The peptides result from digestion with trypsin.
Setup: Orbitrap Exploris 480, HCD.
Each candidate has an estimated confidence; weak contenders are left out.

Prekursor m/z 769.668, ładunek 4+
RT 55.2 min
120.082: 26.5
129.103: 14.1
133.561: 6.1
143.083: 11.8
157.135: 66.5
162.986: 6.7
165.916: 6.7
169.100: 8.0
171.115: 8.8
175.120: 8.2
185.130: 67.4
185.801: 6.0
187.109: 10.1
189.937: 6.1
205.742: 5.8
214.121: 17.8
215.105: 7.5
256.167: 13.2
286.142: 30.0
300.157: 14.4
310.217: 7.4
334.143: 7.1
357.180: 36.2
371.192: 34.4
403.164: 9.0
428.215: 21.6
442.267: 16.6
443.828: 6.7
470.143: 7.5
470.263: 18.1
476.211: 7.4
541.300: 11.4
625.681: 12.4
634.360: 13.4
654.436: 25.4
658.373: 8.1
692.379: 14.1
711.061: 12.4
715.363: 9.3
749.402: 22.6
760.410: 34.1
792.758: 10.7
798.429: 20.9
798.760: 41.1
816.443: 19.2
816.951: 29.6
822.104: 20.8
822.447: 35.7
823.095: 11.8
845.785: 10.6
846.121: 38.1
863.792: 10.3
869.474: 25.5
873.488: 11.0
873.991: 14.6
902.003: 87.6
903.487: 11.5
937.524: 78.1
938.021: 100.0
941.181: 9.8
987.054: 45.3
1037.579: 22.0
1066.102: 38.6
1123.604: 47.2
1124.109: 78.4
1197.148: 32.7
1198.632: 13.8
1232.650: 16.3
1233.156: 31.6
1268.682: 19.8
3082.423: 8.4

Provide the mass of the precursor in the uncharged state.
M = (m/z − 1.00728) × 4 = 3074.643 Da.

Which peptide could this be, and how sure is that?
ALADVAAAFDGTVAGLLHDAAAREDAPIVVR
ID confidence: confident, 99%
Competing matches: nothing close

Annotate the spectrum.
120.082	F immonium
143.083	internal AA
157.135	a2
169.100	internal AP
171.115	internal VA
175.120	y1
185.130	b2
187.109	internal DV-CO
214.121	internal AAA
215.105	internal DV
256.167	b3
286.142	internal ADV
300.157	internal LAD
334.143	internal AFD
357.180	internal ADVA
371.192	b4
442.267	a5
470.263	b5
541.300	b6
634.360	y12++
654.436	y6
658.373	y19+++
711.061	y21+++
749.402	y22+++
760.410	y14++
798.429	y23+++
798.760	y23+++ isotope
816.951	y15++
822.104	y24+++
845.785	y25+++
869.474	y26+++
873.488	y16++
873.991	y16++ isotope
902.003	y17++
937.524	y18++
938.021	y18++ isotope
987.054	y19++
1037.579	y20++
1066.102	y21++
1123.604	y22++
1124.109	y22++ isotope
1197.148	y23++
1232.650	y24++
1233.156	y24++ isotope

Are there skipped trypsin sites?
1, on the C-terminal side of R23.

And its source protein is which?
Multidrug transporter AcrB (C3Y92_00850, A0A4P6HHP1, Solidesulfovibrio carbinolicus), residues 770 to 800.